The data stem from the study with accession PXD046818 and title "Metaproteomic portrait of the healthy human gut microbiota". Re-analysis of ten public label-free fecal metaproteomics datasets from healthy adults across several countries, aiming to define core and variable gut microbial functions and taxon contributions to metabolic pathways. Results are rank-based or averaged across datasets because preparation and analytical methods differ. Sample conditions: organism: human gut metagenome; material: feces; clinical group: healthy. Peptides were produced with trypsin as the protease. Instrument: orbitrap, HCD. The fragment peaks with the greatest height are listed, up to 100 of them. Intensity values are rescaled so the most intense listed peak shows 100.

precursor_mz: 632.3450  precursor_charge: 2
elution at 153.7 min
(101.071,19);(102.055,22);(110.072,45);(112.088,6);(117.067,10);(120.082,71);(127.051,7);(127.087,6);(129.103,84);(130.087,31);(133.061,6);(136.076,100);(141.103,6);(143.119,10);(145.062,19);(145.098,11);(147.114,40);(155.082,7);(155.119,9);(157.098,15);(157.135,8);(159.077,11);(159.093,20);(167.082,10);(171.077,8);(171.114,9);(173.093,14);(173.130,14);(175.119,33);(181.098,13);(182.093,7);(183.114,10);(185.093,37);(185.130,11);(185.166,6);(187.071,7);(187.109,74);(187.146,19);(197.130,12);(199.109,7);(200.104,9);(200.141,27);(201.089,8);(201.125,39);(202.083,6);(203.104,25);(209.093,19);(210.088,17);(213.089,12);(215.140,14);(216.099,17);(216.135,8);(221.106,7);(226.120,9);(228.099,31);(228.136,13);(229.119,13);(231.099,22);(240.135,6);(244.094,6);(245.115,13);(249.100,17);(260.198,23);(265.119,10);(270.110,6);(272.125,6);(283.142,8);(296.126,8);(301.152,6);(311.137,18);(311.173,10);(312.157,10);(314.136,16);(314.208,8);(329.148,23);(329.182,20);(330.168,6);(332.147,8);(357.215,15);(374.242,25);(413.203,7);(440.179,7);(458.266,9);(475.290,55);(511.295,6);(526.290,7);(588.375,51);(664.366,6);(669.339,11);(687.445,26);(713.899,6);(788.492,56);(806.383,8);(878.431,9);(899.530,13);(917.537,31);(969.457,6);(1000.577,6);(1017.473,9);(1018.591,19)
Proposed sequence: GSTTETVLTNLK
ID confidence: 0.99
Calculated monoisotopic mass: 1262.6718 Da | Intensity explained: 38% | Bond coverage: 10 of 11 | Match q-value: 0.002 | Residues whose order the peaks leave open: G1-S2
Peaks accounted for:
ion	m/z
y1 +K	147.114
y2 +L	260.198
y3 +N	374.242
y4 +T	475.290
y5 +L	588.375
y6 +V	687.445
y7 +T	788.492
y8 +E	917.537
y9 +T	1018.591
b2 +GS	145.062
y1-H2O	129.103
y1-NH3	130.087
y3-NH3	357.215
y4-NH3	458.266
y8-H2O	899.530
y9-H2O	1000.577
b2-H2O	127.051
b3-H2O	228.099
b4-H2O	329.148
a2	117.067
int(LTN-H2O)	311.173
int(ETV-H2O)	312.157
int(TTE-H2O)	314.136
int(TVL)	314.208
int(LTN)	329.182
int(ETV)	330.168
int(TTE)	332.147
immonium E	102.055